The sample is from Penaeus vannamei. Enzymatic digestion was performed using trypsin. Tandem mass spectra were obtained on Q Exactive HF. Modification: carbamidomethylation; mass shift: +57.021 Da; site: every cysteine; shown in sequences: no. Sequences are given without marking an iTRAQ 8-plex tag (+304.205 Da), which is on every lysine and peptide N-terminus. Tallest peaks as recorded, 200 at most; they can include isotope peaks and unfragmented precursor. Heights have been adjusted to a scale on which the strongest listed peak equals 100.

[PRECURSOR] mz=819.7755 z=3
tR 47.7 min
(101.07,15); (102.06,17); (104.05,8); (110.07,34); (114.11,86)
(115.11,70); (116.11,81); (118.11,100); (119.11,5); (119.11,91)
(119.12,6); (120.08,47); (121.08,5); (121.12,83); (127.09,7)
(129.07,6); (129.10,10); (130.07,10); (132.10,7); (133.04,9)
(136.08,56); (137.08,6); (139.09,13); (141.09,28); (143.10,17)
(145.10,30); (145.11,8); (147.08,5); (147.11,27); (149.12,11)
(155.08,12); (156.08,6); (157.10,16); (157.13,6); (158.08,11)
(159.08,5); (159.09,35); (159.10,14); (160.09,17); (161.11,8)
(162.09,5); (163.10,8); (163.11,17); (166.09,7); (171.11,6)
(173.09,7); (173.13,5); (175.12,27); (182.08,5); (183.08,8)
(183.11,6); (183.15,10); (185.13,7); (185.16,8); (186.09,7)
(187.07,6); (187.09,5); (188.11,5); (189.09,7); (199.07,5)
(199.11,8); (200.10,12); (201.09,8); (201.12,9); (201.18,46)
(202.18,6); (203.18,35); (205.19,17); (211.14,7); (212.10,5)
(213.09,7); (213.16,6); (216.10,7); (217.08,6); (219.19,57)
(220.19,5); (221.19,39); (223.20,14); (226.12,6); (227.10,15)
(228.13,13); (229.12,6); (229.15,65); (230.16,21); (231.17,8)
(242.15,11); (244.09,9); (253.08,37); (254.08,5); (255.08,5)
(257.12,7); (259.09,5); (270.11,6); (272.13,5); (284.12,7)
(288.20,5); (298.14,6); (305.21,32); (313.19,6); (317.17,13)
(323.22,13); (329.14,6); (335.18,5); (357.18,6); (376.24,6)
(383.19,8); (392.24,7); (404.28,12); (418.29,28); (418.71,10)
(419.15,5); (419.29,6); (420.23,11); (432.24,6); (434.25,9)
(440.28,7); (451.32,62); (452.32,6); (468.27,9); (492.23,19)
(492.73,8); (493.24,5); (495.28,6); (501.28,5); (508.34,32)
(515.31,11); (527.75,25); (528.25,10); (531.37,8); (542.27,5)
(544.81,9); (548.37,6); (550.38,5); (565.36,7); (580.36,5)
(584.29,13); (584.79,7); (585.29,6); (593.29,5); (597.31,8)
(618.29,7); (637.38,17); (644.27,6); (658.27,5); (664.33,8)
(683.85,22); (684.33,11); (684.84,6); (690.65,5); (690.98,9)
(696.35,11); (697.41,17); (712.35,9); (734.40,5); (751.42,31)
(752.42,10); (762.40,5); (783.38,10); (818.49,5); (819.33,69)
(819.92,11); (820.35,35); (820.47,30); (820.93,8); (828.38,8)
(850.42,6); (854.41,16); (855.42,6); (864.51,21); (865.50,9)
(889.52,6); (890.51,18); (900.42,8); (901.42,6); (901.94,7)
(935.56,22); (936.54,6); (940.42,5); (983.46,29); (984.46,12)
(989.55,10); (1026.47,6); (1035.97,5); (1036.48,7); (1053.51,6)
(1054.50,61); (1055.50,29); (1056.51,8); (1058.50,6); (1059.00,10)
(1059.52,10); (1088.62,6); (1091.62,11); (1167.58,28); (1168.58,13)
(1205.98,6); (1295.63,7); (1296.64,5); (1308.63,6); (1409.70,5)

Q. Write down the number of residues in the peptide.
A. 18 residues.

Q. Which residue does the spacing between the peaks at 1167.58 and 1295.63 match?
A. Gap of 128.05 observed, consistent with residue mass 128.06 for glutamine (Q).

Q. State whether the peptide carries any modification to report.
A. No modifications to list.

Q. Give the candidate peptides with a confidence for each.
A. FEDSAEALQAGVALNEGK, 0.99

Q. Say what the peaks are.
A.
451.32 → y1
508.34 → y2
637.38 → y3
751.42 → y4
864.51 → y5
935.56 → y6
468.27 → y6^2+
1091.62 → y8
696.35 → b3
783.38 → b4
854.41 → b5
983.46 → b6
1054.50 → b7
1167.58 → b8
1295.63 → b9
734.40 → y4-NH3
228.13 → int AGV
257.12 → int QAG
272.13 → int AEA
313.19 → int ALQ
357.18 → int LNE
101.07 → Q immonium
102.06 → E immonium
114.11 → reporter ion
115.11 → reporter ion
116.11 → reporter ion
118.11 → reporter ion
119.11 → reporter ion
119.11 → reporter ion
121.12 → reporter ion
452.32 → y1 isotope
984.46 → b6 isotope
1055.50 → b7 isotope
1056.51 → b7 2nd isotope
1168.58 → b8 isotope
1296.64 → b9 isotope